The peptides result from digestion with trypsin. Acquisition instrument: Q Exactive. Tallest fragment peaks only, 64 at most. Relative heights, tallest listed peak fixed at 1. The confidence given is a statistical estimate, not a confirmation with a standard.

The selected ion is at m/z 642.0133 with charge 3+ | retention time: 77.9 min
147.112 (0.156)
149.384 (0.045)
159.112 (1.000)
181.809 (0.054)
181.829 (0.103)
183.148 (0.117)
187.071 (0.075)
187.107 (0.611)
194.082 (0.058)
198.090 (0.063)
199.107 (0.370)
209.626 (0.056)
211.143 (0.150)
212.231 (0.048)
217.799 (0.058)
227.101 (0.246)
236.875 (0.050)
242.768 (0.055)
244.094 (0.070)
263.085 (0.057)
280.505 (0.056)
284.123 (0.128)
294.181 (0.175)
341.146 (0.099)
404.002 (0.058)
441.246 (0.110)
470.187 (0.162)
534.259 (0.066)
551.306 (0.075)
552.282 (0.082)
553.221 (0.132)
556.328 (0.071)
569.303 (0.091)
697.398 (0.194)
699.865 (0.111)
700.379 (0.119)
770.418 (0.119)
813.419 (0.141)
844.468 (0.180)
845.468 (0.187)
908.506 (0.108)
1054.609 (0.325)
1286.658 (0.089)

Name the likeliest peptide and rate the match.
{"SVLPEGGETPLFKQFFK": 0.99}

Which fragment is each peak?
y1+ (147.112), y2+ (294.181), y3+ (441.246), y4+ (569.303), y5+ (697.398), y6+ (844.468), y8+ (1054.609), y12++ (699.865), b2+ (187.107), y4-NH3+ (552.282), a2+ (159.112), internal LP-CO (183.148), internal EG (187.071), internal TP (199.107), internal LP (211.143), internal PE (227.101), internal EGG (244.094), internal PEG (284.123), internal PEGG (341.146), internal PEGGE (470.187), y6+ isotope (845.468)

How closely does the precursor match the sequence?
Theoretical m/z 642.0120; mass error +2.0 ppm.

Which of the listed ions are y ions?
y1, y2, y3, y4, y5, y6, y8 and y12.